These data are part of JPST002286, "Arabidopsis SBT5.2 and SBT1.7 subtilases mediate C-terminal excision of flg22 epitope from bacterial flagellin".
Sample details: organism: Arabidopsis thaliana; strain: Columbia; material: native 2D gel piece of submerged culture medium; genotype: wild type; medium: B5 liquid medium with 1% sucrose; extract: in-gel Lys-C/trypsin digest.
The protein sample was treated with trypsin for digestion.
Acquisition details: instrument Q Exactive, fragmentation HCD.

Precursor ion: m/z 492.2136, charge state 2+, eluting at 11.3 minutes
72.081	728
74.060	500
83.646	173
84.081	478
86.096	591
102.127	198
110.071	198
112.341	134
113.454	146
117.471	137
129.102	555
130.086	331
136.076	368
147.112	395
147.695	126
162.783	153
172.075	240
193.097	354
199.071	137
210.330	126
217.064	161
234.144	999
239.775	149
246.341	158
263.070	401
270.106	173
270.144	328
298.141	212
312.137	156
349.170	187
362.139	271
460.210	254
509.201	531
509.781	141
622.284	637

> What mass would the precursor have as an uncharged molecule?
By the relation M = (m/z − 1.00728) × 2, M is 982.413 Da.

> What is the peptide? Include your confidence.
M(+15.99)DVLC(+57.02)DSK (high)

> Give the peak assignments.
147.112 = y1 | 234.144 = y2 | 349.170 = y3 | 509.201 = y4 | 622.284 = y5 | 263.070 = b2 | 362.139 = b3 | 129.102 = y1-H2O | 130.086 = y1-NH3 | 199.071 = b2-CH4SO | 298.141 = b3-CH4SO | 460.210 = prec-CH4SO++ | 72.081 = immonium V | 84.081 = immonium K-NH3 | 86.096 = immonium L/I